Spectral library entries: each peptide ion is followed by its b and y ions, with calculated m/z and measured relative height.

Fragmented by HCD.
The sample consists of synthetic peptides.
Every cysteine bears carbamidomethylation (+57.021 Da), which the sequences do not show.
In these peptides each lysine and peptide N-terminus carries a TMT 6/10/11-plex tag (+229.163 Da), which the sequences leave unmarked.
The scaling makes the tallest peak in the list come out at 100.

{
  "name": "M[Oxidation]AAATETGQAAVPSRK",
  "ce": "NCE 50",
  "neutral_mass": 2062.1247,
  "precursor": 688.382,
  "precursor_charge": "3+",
  "mz_array": [376.276, 716.462, 590.317, 957.604, 1142.684, 519.280, 448.243, 1243.732, 886.567, 358.734, 377.206, 571.846, 815.530, 820.407, 691.365, 1085.663, 622.370, 1372.775, 686.891, 408.269, 443.787, 479.306, 532.377, 619.409, 737.415, 1473.822, 1544.859, 266.692, 772.933, 921.455, 978.476, 1687.864, 808.452],
  "intensity_array": [100, 69, 31, 30, 28, 24, 22, 22, 20, 19, 19, 19, 19, 17, 15, 13, 11, 11, 7, 6, 6, 6, 6, 6, 6, 6, 6, 4, 4, 4, 4, 4, 2],
  "label": ["y1", "y4", "b4", "y7", "y9", "b3", "b2", "y10", "y6", "y4++", "b1", "y9++", "y5", "b6", "b5", "y8", "y10++", "y11", "y11++", "y5++", "y6++", "y7++", "y2", "y3", "y12++", "y12", "y13", "y2++", "y13++", "b7", "b8", "b15", "y14++"]
}

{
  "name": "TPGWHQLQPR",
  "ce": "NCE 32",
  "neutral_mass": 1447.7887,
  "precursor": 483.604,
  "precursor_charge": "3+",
  "mz_array": [641.373, 513.314, 671.371, 485.292, 389.720, 468.748, 404.719, 331.218, 778.432, 400.230, 272.172, 175.119, 559.796, 808.430, 525.290, 589.319, 482.759, 637.846, 1021.533],
  "intensity_array": [100, 65, 61, 43, 40, 36, 27, 23, 23, 18, 17, 11, 11, 10, 8, 7, 2, 2, 2],
  "label": ["y5", "y4", "b4", "b3", "y6++", "b6++", "b5++", "b1", "y6", "y3", "y2", "y1", "y9++", "b5", "b7++", "b8++", "y7++", "b9++", "y8"]
}

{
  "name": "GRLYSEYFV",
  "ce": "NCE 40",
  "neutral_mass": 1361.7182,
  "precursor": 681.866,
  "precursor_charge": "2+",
  "mz_array": [468.261, 935.515, 265.155, 549.793, 1098.578, 403.740, 443.293, 118.086, 623.327, 806.472, 360.224, 719.440, 287.192, 556.377, 1245.646],
  "intensity_array": [100, 49, 24, 23, 13, 11, 7, 6, 6, 6, 5, 3, 2, 1, 1],
  "label": ["b6++", "b6", "y2", "b7++", "b7", "b5++", "b2", "y1", "b8++", "b5", "b4++", "b4", "b1", "b3", "b8"]
}

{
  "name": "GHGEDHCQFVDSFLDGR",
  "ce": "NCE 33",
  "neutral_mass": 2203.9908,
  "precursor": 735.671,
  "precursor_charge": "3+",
  "mz_array": [232.140, 725.342, 575.748, 694.352, 809.379, 511.719, 431.704, 908.447, 1055.516, 649.283, 862.401, 756.330, 1183.574, 610.315, 1343.605, 698.817, 363.174, 424.251, 175.119, 347.167, 460.251, 481.272, 740.836, 287.192, 799.846, 987.436, 1022.431, 305.661, 798.349, 873.381, 891.381],
  "intensity_array": [100, 85, 82, 58, 56, 55, 49, 49, 46, 40, 30, 24, 22, 21, 20, 14, 13, 10, 9, 8, 8, 7, 7, 5, 5, 5, 4, 3, 3, 2, 2],
  "label": ["y2", "b5", "b8++", "y6", "y7", "b7++", "b6++", "y8", "y9", "b9++", "b6", "b11++", "y10", "b4", "y11", "b10++", "b5++", "b2", "y1", "y3", "y4", "b3", "y12++", "b1", "b12++", "b15++", "b7", "b4++", "y13++", "b13++", "y15++"]
}

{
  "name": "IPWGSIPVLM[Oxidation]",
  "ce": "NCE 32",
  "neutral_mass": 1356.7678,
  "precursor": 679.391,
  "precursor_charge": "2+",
  "mz_array": [883.524, 770.440, 475.258, 279.137, 1079.645, 166.053, 343.254, 1192.729, 683.408, 626.386, 980.577, 378.206, 588.343, 440.307],
  "intensity_array": [100, 65, 64, 62, 38, 34, 28, 10, 7, 5, 5, 2, 2, 1],
  "label": ["b6", "b5", "y4", "y2", "b8", "y1", "b1", "b9", "b4", "b3", "b7", "y3", "y5", "b2"]
}

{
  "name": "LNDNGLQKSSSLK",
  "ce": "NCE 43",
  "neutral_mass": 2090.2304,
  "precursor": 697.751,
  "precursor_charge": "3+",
  "mz_array": [376.276, 572.324, 457.297, 343.254, 750.456, 743.389, 489.360, 663.424, 576.392, 984.531, 856.473, 686.367, 760.464, 554.361, 618.390, 671.398, 703.443, 758.430, 674.932, 801.946, 858.488],
  "intensity_array": [100, 86, 57, 49, 33, 29, 26, 22, 20, 18, 16, 15, 12, 11, 10, 9, 9, 6, 5, 5, 5],
  "label": ["y1", "b3", "b2", "b1", "y5", "b5", "y2", "y4", "y3", "b7", "b6", "b4", "y10++", "y6++", "y7++", "b8++", "y9++", "b10++", "y8++", "b11++", "b12++"]
}

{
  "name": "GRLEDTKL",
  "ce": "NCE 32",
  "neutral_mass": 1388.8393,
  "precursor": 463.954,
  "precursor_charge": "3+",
  "mz_array": [400.727, 590.407, 489.360, 343.213, 705.434, 222.150, 132.102, 451.251, 443.293, 800.446, 834.477, 947.561, 287.192],
  "intensity_array": [100, 51, 22, 19, 11, 10, 9, 5, 4, 2, 2, 2, 1],
  "label": ["b5++", "y3", "y2", "b4++", "y4", "b2++", "y1", "b6++", "b2", "b5", "y5", "y6", "b1"]
}

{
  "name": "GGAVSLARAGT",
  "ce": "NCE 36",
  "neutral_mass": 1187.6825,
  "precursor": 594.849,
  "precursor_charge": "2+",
  "mz_array": [471.290, 601.351, 714.435, 514.319, 415.250, 535.319, 785.472, 675.378, 287.192, 344.213, 506.809, 774.447, 902.505, 120.066, 177.087, 475.262, 588.346, 845.484, 404.225, 248.124],
  "intensity_array": [100, 93, 53, 51, 33, 31, 29, 20, 18, 13, 11, 11, 11, 9, 9, 9, 7, 7, 4, 2],
  "label": ["b8++", "b5", "b6", "b4", "b3", "b10++", "b7", "y7", "b1", "b2", "b9++", "y8", "y10", "y1", "y2", "y5", "y6", "y9", "y4", "y3"]
}